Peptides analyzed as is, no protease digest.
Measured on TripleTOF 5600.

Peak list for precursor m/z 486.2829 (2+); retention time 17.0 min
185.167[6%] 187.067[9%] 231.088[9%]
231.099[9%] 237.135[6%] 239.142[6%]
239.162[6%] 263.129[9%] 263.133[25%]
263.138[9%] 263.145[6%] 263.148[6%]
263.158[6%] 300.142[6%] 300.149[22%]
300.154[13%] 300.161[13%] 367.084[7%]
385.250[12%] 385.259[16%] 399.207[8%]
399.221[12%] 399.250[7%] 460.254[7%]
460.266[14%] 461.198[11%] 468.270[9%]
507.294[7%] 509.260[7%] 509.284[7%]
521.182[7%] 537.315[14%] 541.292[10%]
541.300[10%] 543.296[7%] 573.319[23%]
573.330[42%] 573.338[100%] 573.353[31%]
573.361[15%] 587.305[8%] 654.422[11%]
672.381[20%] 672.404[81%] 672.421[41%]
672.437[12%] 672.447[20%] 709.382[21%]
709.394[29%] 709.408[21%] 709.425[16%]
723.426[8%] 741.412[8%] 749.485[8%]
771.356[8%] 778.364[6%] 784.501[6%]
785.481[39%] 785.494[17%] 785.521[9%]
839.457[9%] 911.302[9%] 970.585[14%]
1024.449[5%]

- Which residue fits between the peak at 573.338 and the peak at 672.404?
  The separation is 99.066, consistent with valine (V) at residue mass 99.068.

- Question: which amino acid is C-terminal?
  L/I (leucine or isoleucine).

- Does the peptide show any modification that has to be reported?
  None to report.

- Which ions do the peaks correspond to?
  - y5, 573.338
- y6, 672.404
- y7, 785.494
- y3, 385.259
- b3, 300.154
- b4, 399.221
- b2, 187.067
- b6, 587.305

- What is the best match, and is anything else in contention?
  1. GEIVSTPRL	0.98

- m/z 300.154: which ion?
  The signal at m/z 300.154 is annotated b3: the first 3 residues (GEI), charge 1+.

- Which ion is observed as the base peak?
  That's y5 at m/z 573.338, in other words the last 5 residues (STPRL), charge 1+.

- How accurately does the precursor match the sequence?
  Since the calculated m/z is 486.2796, the error works out to +6.7 ppm.

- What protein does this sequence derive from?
  Nuclear pore complex protein Nup160 (NUP160, Q12769), residues 952 to 960.